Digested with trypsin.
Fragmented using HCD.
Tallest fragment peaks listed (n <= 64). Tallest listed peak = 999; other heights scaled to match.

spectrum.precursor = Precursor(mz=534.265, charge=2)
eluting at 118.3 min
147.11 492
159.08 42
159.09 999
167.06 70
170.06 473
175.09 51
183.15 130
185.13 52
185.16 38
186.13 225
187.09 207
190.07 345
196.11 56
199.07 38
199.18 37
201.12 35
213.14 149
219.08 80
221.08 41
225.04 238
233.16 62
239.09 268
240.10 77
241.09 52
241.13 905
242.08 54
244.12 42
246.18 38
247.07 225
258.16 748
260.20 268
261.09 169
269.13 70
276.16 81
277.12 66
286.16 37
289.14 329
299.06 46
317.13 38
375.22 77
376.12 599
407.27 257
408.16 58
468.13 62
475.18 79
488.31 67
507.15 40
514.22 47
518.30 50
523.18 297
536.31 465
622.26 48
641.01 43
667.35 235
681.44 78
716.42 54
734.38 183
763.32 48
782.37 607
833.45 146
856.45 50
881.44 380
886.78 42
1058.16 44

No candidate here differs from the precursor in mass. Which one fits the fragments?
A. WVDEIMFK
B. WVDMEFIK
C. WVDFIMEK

Final answer: B, WVDMEFIK. Matched b and y ions per candidate: 5 for A, 8 for B and 6 for C.

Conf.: 99%
Interpreted peaks:
y1	147.11
immonium W	159.09
int(DM-28)	219.08
int(DM)	247.07
a2	258.16
y2	260.20
int(ME)	261.09
int(EF)	277.12
b2	286.16
int(DME)	376.12
y3	407.27
int(MEF)	408.16
int(VDME)	475.18
b4-18	514.22
y4-18	518.30
int(DMEF)	523.18
y4	536.31
y5	667.35
y6	782.37
y7	881.44